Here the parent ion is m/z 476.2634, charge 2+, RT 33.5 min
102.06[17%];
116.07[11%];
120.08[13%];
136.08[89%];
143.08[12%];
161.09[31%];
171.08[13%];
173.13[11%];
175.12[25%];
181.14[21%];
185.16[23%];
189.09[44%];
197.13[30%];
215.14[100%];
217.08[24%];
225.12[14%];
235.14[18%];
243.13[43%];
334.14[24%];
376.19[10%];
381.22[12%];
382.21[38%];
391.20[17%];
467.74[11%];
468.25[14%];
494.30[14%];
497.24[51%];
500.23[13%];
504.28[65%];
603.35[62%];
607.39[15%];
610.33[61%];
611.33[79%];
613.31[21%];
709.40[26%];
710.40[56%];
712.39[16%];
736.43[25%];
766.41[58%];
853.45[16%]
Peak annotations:
y1	181.14
y3	382.21
y4	497.24
y5	610.33
y6	709.40
b2	243.13
b2-H2O	225.12
a1	102.06
a2	215.14
Call: ELVLDNSR[+6.0201] (prob. 0.99)
Modified residues: a heavy SILAC label on R8; Molecular formula: C33[13C]6H68N12O15; Explained intensity: 30%; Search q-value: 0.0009; Source protein: Acidic leucine-rich nuclear phosphoprotein 32 family member A (ANP32A, P39687); Precursor neutral mass: 950.512 Da

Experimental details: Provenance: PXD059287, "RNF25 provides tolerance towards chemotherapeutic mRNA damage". Sample species: Homo sapiens. The sample: strain: HAP1; material: cells; dose: 5 µM; time: 4 hours; extract: diGly (ubiquitin remnant) peptide enrichment. For digestion, trypsin was used. Run on Q Exactive Plus, fragmented with HCD.